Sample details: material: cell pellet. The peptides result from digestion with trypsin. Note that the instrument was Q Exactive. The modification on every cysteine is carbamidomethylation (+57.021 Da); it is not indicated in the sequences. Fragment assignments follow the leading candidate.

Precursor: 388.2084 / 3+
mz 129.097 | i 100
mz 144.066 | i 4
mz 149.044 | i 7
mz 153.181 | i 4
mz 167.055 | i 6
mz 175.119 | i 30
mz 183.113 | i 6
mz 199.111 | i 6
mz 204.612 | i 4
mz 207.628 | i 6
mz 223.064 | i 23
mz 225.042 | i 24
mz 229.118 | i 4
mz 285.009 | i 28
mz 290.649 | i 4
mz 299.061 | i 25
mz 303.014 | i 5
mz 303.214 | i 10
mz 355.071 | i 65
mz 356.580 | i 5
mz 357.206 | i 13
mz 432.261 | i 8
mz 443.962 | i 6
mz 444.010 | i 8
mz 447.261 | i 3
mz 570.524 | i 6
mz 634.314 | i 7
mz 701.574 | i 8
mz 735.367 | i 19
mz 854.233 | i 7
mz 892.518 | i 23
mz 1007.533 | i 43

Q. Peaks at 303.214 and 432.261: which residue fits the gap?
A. Spacing 129.047 -> glutamate (E), residue mass 129.043.

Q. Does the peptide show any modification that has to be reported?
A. No, nothing to report.

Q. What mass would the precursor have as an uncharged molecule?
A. 1161.603 Da, which is the difference m/z − 1.00728 multiplied by 3.

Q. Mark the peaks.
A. y1 = 175.119 | b2-NH3 = 183.113 | y3-H2O++ = 207.628 | y2 = 303.214 | y3 = 432.261 | y5 = 634.314 | y6 = 735.367

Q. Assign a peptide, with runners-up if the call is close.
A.
- AKLDTSDEKR, 99%

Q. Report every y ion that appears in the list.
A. y1, y2, y3, y5 and y6.

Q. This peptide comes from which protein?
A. DNA topoisomerase IV subunit A (FUT82_06155, A0AAE6M6J4, Treponema phagedenis), residues 213 to 222; the same sequence is also encoded elsewhere (other genes: 1).

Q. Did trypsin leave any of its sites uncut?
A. Count: 2. Location: after K2 and K9.